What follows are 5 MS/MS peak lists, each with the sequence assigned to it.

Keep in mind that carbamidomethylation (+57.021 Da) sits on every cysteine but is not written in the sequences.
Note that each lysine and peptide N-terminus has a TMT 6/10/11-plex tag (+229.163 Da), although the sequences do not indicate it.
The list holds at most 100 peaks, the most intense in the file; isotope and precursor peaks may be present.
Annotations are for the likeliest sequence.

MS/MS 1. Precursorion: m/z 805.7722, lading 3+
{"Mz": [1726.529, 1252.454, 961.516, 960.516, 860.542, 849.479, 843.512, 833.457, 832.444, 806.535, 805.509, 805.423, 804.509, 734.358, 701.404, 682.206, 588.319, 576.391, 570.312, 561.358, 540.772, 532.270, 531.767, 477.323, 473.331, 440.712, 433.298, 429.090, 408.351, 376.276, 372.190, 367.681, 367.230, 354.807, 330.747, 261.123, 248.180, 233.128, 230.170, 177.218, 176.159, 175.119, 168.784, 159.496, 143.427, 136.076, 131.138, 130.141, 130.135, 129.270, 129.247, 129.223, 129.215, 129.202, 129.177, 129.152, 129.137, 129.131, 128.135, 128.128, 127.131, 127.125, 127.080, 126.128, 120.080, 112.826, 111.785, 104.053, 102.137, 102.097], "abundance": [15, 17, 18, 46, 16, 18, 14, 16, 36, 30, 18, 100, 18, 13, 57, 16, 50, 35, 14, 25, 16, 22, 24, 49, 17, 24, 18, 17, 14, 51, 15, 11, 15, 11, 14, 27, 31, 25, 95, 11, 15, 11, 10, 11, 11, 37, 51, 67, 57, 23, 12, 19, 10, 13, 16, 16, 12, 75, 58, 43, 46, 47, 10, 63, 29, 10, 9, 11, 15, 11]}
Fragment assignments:
- y1, 376.276
- y2, 477.323
- y3, 576.391
- y6, 860.542
- b4, 588.319
- b5, 701.404
- b6, 832.444
- y6-NH3, 843.512
- b4-H2O, 570.312
- internal-PY-CO, 233.128
- internal-PY, 261.123
- internal-SNGL, 372.190
- Imm-M, 104.053
- Imm-F, 120.080
- Imm-Y, 136.076
- intact tag, 230.170
- reporter, 126.128
- reporter, 127.125
- reporter, 127.131
- reporter, 128.128
- reporter, 128.135
- reporter, 129.131
- reporter, 129.137
- reporter, 130.135
- reporter, 130.141
- reporter, 131.138
Likeliest peptide: DAATIMQPYFTSNGLVTK
Probability correct: 0.90

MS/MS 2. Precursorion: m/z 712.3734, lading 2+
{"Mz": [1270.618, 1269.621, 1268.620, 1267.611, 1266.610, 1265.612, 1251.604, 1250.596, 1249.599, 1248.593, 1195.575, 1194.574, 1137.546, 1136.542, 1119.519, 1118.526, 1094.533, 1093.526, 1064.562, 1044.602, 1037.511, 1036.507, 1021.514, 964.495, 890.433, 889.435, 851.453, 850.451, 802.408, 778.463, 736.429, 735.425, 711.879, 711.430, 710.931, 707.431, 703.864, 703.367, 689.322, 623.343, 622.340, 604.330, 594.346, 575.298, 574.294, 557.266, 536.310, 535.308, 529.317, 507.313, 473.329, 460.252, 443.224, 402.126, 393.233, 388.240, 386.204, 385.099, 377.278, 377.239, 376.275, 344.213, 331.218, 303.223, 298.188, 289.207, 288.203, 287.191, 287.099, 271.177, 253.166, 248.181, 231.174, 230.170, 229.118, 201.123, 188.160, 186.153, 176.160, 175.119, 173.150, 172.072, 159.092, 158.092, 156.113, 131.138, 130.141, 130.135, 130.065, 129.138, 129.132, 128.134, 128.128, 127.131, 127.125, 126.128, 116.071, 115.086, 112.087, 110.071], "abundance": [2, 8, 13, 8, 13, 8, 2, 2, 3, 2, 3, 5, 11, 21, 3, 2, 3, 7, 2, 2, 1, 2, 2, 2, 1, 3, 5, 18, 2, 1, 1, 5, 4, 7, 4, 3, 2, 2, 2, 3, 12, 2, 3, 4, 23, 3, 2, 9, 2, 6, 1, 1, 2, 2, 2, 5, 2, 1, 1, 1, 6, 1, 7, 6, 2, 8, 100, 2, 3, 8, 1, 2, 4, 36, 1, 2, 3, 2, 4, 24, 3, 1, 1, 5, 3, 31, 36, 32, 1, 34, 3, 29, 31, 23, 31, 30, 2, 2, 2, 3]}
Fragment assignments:
- y1, 175.119
- y2, 288.203
- y4, 460.252
- y5, 574.294
- y6, 689.322
- y7, 802.408
- y8, 889.435
- y9, 1036.507
- y10, 1093.526
- b1, 331.218
- b2, 388.240
- b3, 535.308
- b4, 622.340
- b5, 735.425
- b6, 850.451
- b7, 964.495
- b8, 1021.514
- b9, 1136.542
- y1-NH3, 158.092
- y2-NH3, 271.177
- y3-NH3, 386.204
- y4-NH3, 443.224
- y5-NH3, 557.266
- b4-H2O, 604.330
- b9-H2O, 1118.526
- b9-NH3, 1119.519
- a1, 303.223
- a3, 507.313
- a4, 594.346
- a5, 707.431
- precursor-H2O²⁺, 703.367
- internal-NG, 172.072
- internal-SL, 201.123
- internal-LD, 229.118
- internal-DNG, 287.099
- internal-DNGD, 402.126
- Imm-R-NH3, 112.087
- intact tag, 230.170
- reporter, 126.128
- reporter, 127.125
- reporter, 127.131
- reporter, 128.128
- reporter, 128.134
- reporter, 129.132
- reporter, 129.138
- reporter, 130.135
- reporter, 130.141
- reporter, 131.138
- intact tag+i, 231.174
- y2+i, 289.207
- b3+i, 536.310
- y5+i, 575.298
- b4+i, 623.343
- precursor-H2O²⁺+i, 703.864
- b5+i, 736.429
- b6+i, 851.453
- y8+i, 890.433
- y9+i, 1037.511
- y10+i, 1094.533
- b9+i, 1137.546
Likeliest peptide: TGFSLDNGDLR
Probability correct: 0.99

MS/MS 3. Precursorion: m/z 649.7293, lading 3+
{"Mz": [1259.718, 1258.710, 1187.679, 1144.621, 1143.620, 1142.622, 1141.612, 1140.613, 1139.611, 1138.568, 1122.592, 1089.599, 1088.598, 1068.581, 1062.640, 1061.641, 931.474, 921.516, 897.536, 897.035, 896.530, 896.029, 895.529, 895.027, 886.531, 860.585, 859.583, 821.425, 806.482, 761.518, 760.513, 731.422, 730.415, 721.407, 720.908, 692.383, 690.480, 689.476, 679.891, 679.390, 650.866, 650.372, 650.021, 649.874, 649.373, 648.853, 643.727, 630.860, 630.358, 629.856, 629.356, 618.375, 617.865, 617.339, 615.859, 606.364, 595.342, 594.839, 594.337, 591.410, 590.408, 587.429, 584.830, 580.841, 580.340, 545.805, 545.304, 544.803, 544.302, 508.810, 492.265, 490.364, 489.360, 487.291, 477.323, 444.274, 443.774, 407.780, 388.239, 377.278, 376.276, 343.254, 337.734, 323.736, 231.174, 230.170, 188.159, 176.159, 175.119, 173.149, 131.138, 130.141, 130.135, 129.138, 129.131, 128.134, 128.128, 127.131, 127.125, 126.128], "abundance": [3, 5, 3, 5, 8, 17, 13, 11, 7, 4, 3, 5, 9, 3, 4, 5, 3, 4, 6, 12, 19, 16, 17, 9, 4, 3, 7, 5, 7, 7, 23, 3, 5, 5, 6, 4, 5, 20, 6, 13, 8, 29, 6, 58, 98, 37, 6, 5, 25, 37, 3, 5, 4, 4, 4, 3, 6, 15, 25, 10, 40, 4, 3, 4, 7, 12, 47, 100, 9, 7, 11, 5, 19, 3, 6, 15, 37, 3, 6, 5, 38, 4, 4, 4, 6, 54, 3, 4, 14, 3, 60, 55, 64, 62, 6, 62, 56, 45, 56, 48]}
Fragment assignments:
- y1, 376.276
- y2, 489.360
- y3, 590.408
- y4, 689.476
- y5, 760.513
- y6, 859.583
- y8, 1061.641
- b1, 587.429
- b2²⁺, 337.734
- b4²⁺, 443.774
- b5²⁺, 487.291
- b6, 1088.598
- b6²⁺, 544.803
- b7²⁺, 594.337
- b8, 1258.710
- b8²⁺, 629.856
- b9²⁺, 679.390
- b10-H2O²⁺, 720.908
- precursor-H2O³⁺, 643.727
- intact tag, 230.170
- reporter, 126.128
- reporter, 127.125
- reporter, 127.131
- reporter, 128.128
- reporter, 128.134
- reporter, 129.131
- reporter, 129.138
- reporter, 130.135
- reporter, 130.141
- reporter, 131.138
- intact tag+i, 231.174
- y1+i, 377.278
- b4²⁺+i, 444.274
- y2+i, 490.364
- b6²⁺+i, 545.304
- b6²⁺+2i, 545.805
- y3+i, 591.410
- b7²⁺+i, 594.839
- b7²⁺+2i, 595.342
- b8²⁺+i, 630.358
- b8²⁺+2i, 630.860
- b9²⁺+i, 679.891
- y4+i, 690.480
- b10-H2O²⁺+i, 721.407
- y5+i, 761.518
- y6+i, 860.585
- y8+i, 1062.640
- b6+i, 1089.599
- b8+i, 1259.718
Likeliest peptide: KSPDSDVAVTLK
Probability correct: 0.99

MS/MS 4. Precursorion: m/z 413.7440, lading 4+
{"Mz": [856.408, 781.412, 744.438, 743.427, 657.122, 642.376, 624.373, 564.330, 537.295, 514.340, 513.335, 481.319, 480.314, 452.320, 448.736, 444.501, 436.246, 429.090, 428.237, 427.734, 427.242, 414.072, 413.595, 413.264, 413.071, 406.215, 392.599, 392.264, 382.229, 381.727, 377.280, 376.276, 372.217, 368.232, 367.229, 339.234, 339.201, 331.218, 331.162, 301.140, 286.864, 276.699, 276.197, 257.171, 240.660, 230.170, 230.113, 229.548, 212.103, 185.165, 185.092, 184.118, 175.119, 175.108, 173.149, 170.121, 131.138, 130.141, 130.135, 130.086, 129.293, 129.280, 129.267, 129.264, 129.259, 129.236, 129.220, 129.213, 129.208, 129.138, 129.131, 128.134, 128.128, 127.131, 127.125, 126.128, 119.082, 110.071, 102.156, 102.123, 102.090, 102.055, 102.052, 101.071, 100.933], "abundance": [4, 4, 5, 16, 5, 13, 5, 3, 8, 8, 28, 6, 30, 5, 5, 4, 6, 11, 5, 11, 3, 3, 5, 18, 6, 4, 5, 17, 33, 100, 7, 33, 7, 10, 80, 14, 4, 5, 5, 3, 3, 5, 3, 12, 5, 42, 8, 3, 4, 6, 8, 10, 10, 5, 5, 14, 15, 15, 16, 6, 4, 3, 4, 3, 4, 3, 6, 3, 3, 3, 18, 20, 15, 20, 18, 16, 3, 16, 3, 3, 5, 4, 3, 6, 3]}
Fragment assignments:
- y1, 376.276
- y2, 513.335
- y2²⁺, 257.171
- y3, 642.376
- y4, 743.427
- y4²⁺, 372.217
- y5²⁺, 436.246
- y7²⁺, 537.295
- b1, 367.229
- b1²⁺, 184.118
- b2, 480.314
- b2²⁺, 240.660
- y3-H2O, 624.373
- y5-H2O²⁺, 427.242
- y5-NH3²⁺, 427.734
- a1, 339.234
- a2, 452.320
- internal-TQ-H2O, 212.103
- internal-TQ, 230.113
- internal-TTQ, 331.162
- Imm-Q, 101.071
- Imm-E, 102.055
- Imm-H, 110.071
- intact tag, 230.170
- reporter, 126.128
- reporter, 127.125
- reporter, 127.131
- reporter, 128.128
- reporter, 128.134
- reporter, 129.131
- reporter, 129.138
- reporter, 130.135
- reporter, 130.141
- reporter, 131.138
- b1+i, 368.232
- y1+i, 377.280
- y5-NH3²⁺+i, 428.237
- b2+i, 481.319
- y2+i, 514.340
Likeliest peptide: HLVTTQTEHK
Probability correct: 0.99

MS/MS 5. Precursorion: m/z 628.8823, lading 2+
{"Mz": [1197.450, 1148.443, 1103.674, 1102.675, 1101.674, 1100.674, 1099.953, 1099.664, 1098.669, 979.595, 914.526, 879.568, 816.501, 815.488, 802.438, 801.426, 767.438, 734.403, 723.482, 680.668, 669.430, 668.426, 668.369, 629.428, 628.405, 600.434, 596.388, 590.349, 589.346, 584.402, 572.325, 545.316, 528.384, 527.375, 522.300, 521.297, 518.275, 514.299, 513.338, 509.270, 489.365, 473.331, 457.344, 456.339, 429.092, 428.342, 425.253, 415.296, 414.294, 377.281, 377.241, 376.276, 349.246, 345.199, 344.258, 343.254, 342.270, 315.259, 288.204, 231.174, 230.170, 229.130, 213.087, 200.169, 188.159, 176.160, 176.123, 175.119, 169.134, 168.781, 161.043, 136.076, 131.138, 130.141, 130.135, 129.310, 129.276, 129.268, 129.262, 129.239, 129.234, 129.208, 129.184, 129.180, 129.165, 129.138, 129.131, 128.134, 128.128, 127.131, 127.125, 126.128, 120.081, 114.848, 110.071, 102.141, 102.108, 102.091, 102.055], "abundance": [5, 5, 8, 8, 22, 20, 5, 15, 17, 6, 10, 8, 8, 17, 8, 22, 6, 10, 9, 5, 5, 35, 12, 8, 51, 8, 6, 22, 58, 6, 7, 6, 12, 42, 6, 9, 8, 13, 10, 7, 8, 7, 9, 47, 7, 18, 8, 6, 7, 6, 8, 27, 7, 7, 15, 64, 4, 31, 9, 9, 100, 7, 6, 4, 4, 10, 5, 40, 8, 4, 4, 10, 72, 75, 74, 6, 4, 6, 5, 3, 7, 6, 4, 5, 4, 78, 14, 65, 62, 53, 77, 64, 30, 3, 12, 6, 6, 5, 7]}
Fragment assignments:
- y1, 175.119
- y5, 589.346
- y7, 801.426
- b1, 343.254
- b2, 456.339
- b5, 815.488
- y2-NH3, 229.130
- y4-NH3, 425.253
- y5-NH3, 572.325
- a1, 315.259
- a2, 428.342
- internal-PD, 213.087
- Imm-F, 120.081
- intact tag, 230.170
- reporter, 126.128
- reporter, 127.125
- reporter, 127.131
- reporter, 128.128
- reporter, 128.134
- reporter, 129.131
- reporter, 129.138
- reporter, 130.135
- reporter, 130.141
- reporter, 131.138
- y1+i, 176.123
- intact tag+i, 231.174
- b1+i, 344.258
- b2+i, 457.344
- y5+i, 590.349
Likeliest peptide: LIPDFPVAR
Probability correct: 0.99

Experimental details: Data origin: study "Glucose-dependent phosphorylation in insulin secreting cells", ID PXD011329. Sample: Rattus norvegicus. The proteins were cleaved with trypsin. The instrument used was LTQ Orbitrap Elite.